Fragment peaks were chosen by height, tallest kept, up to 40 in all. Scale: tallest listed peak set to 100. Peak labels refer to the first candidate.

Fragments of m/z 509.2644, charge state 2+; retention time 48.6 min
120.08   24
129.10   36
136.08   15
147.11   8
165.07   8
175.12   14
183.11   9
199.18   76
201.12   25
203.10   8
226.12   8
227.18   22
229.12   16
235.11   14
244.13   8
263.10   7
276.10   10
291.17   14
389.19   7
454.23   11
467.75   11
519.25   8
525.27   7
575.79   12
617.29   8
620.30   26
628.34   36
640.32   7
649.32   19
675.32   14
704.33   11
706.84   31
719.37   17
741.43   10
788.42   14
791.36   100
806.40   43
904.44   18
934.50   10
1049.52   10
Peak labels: 147.11 y1 +K, 291.17 y3 +SG, 454.23 y4 +Y, 617.29 y5 +Y, 704.33 y6 +S, 791.36 y7 +S, 904.44 y8 +L, 227.18 b2 +LL, 129.10 y1-H2O, 199.18 a2, 136.08 Y immonium
First choice: LLSSYYSGK, confident, 99%
Mods: none | Formula: C47H72N10O15 | Bonds covered: 7 of 8 | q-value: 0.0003 | Precursor neutral mass: 1016.514 Da
Further peaks fit a co-eluting peptide: IDFTDKSVTENTR, 3+, precursor 509.25. Ions: 175.12 y1, 229.12 b2, 519.25 y4, 620.30 y5, 719.37 y6, 806.40 y7, 934.50 y8, 1049.52 y9

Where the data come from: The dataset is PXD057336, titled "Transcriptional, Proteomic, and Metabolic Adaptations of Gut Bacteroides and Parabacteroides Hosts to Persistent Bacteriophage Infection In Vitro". Protein cleavage by trypsin. Which instrument and fragmentation? Orbitrap Exploris 480 and HCD.